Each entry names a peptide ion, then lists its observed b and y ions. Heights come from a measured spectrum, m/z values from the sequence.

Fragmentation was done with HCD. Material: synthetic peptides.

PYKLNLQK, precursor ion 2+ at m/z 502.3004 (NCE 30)
147.113 260 <y1>
261.123 170 <b2>
275.171 50 <y2>
372.242 30 <y6 2+>
388.255 50 <y3>
389.218 50 <b3>
429.248 30 <b7 2+>
453.774 100 <y7 2+>
502.298 999 <y4>
615.382 280 <y5>
729.429 70 <b6>
743.477 509 <y6>
857.488 50 <b7>
906.541 320 <y7>

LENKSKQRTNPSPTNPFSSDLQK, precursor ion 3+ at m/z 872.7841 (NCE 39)
147.113 755 <y1>
243.134 825 <b2>
275.171 372 <y2>
357.177 209 <b3>
388.255 407 <y3>
485.272 116 <b4>
503.282 128 <y4>
572.304 232 <b5>
590.314 232 <y5>
600.328 314 <b10 2+>
648.855 128 <b11 2+>
677.346 488 <y6>
692.371 441 <b12 2+>
791.421 163 <b14 2+>
824.415 209 <y7>
848.442 999 <b15 2+>
921.468 720 <y8>
1035.510 163 <y9>
1199.649 325 <b10>
1233.611 267 <y11>

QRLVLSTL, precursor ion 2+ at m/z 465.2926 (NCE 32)
132.102 559 <y1>
233.150 450 <y2>
249.163 90 <b4 2+>
285.167 130 <b2>
320.182 40 <y3>
349.221 20 <b6 2+>
398.251 370 <b3>
497.319 999 <b4>
610.404 969 <b5>
697.436 480 <b6>
798.483 330 <b7>

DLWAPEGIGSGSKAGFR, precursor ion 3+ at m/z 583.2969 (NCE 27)
175.119 10 <y1>
229.118 70 <b2>
415.198 140 <b3>
433.728 20 <y9 2+>
450.246 10 <y4>
486.235 80 <b4>
518.780 60 <y11 2+>
583.302 120 <y12 2+>
631.828 999 <y13 2+>
667.347 440 <y14 2+>
722.394 20 <y7>
760.386 170 <y15 2+>
866.448 70 <y9>
1036.553 20 <y11>

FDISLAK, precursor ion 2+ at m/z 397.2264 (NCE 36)
147.113 500 <y1>
218.150 999 <y2>
263.103 230 <b2>
331.234 280 <y3>
418.266 549 <y4>
531.350 200 <y5>
646.377 180 <y6>

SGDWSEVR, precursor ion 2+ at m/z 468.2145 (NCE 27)
145.061 250 <b2>
175.119 80 <y1>
260.088 320 <b3>
274.187 190 <y2>
338.674 70 <y5 2+>
396.188 20 <y6 2+>
403.230 170 <y3>
446.167 60 <b4>
490.262 999 <y4>
533.199 20 <b5>
676.341 589 <y5>
791.368 310 <y6>
848.390 130 <y7>

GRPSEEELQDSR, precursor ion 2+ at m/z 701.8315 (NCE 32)
175.119 62 <y1>
214.130 156 <b2>
262.151 999 <y2>
527.257 31 <b5>
595.270 125 <y10 2+>
618.321 62 <y5>
656.300 31 <b6>
747.363 62 <y6>
785.342 94 <b7>
876.406 62 <y7>
898.427 31 <b8>
1026.485 31 <b9>
1092.480 31 <y9>
1141.512 593 <b10>
1189.533 281 <y10>

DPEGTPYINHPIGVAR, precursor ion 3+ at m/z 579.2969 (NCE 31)
175.119 50 <y1>
213.087 190 <b2>
246.156 30 <y2>
306.695 80 <y6 2+>
342.130 120 <b3>
375.224 50 <y7 2+>
399.151 60 <b4>
402.246 80 <y4>
432.246 50 <y8 2+>
488.788 80 <y9 2+>
500.199 90 <b5>
515.330 40 <y5>
570.320 110 <y10 2+>
612.383 599 <y6>
618.846 999 <y11 2+>
669.370 100 <y12 2+>
697.881 220 <y13 2+>
749.442 140 <y7>
762.402 110 <y14 2+>
863.485 200 <y8>
976.569 80 <y9>
1139.632 30 <y10>
1236.685 30 <y11>

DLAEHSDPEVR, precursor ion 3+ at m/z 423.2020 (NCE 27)
175.119 185 <y1>
229.118 157 <b2>
250.645 143 <y4 2+>
274.187 228 <y2>
403.230 57 <y3>
420.204 599 <y7 2+>
484.725 128 <y8 2+>
500.283 571 <y4>
520.244 999 <y9 2+>
576.786 43 <y10 2+>
615.310 71 <y5>
702.342 214 <y6>
768.316 14 <b7>
839.401 43 <y7>

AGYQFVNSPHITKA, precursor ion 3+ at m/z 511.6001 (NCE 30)
129.066 170 <b2>
218.150 240 <y2>
285.174 70 <y5 2+>
292.129 759 <b3>
319.198 330 <y3>
333.700 90 <y6 2+>
377.216 110 <y7 2+>
420.188 140 <b4>
432.282 140 <y4>
434.238 370 <y8 2+>
483.772 490 <y9 2+>
557.306 999 <y10 2+>
567.256 70 <b5>
569.341 120 <y5>
621.336 190 <y11 2+>
666.393 450 <y6>
702.867 60 <y12 2+>
731.378 90 <y13 2+>
753.425 280 <y7>
867.468 669 <y8>
966.537 230 <y9>
1113.605 110 <y10>

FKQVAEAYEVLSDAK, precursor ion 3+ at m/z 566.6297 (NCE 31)
147.113 120 <y1>
218.150 320 <y2>
267.150 60 <y5 2+>
287.671 40 <b5 2+>
316.684 40 <y6 2+>
333.177 140 <y3>
352.192 60 <b6 2+>
387.711 60 <b7 2+>
404.229 80 <b3>
420.209 629 <y4>
462.737 50 <y8 2+>
469.243 30 <b8 2+>
503.298 170 <b4>
533.293 999 <y5>
533.764 30 <b9 2+>
574.335 180 <b5>
583.298 10 <b10 2+>
632.361 909 <y6>
703.377 470 <b6>
761.404 719 <y7>
774.414 969 <b7>
924.467 220 <y8>
937.478 300 <b8>
995.504 80 <y9>
1066.520 410 <b9>
1124.547 30 <y10>
1165.589 80 <b10>

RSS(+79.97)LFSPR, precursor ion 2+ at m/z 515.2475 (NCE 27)
175.119 380 <y1>
244.140 480 <b2>
272.172 879 <y2>
359.204 609 <y3>
411.139 140 <b3>
619.356 999 <y5>
671.291 300 <b5>
758.323 190 <b6>
786.355 190 <y6>
873.387 160 <y7>

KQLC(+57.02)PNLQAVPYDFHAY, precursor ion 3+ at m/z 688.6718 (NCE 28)
182.081 40 <y1>
253.118 20 <y2>
370.245 60 <b3>
371.189 70 <b6 2+>
390.177 90 <y3>
427.731 160 <b7 2+>
456.698 430 <y7 2+>
491.761 160 <b8 2+>
506.232 50 <y8 2+>
527.279 380 <b9 2+>
530.276 210 <b4>
537.246 70 <y4>
576.813 40 <b10 2+>
652.273 50 <y5>
741.371 120 <b6>
767.870 10 <y13 2+>
815.336 60 <y6>
854.455 100 <b7>
912.389 999 <y7>
982.514 60 <b8>
1011.457 70 <y8>
1053.551 220 <b9>
1082.494 80 <y9>
1152.619 90 <b10>

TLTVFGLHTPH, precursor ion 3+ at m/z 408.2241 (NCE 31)
156.077 719 <y1>
215.139 440 <b2>
246.122 190 <y4 2+>
253.130 679 <y2>
302.664 100 <y5 2+>
316.187 30 <b3>
331.174 240 <y6 2+>
354.177 210 <y3>
404.709 999 <y7 2+>
454.243 190 <y8 2+>
491.236 220 <y4>
504.767 130 <y9 2+>
604.320 50 <y5>
661.342 300 <y6>
808.410 569 <y7>
907.478 30 <y8>